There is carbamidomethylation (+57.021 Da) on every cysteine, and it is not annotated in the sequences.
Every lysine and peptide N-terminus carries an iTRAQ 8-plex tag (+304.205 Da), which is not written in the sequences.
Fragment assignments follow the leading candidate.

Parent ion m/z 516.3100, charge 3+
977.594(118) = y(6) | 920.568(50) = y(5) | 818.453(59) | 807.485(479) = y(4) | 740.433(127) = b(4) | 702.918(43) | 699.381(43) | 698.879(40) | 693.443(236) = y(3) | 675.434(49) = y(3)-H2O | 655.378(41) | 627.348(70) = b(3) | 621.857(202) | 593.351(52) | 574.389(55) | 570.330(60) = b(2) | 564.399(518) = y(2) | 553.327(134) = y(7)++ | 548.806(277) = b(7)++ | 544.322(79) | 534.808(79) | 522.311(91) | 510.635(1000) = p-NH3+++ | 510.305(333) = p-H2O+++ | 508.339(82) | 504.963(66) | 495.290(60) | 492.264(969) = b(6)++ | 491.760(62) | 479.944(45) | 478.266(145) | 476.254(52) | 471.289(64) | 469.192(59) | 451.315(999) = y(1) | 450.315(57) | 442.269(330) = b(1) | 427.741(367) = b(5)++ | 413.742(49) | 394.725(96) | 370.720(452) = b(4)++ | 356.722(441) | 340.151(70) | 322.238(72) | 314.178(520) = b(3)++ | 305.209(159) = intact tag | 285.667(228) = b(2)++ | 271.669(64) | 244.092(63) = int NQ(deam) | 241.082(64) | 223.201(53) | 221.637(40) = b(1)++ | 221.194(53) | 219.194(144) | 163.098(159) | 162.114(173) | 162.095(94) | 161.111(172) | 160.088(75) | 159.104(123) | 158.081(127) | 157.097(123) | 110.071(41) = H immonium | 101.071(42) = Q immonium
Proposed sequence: HQGINQ(deam)LK
P(correct): 99%
Modifications: deamidation on Q6; Calculated mass: 1545.9088 Da; Intensity explained: 68%; Residues the ladder does not order: none

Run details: organism=Phaeodactylum tricornutum. Recorded for this sample: material: cells. Protein cleavage by trypsin. For these measurements the instrument was LTQ Orbitrap Velos.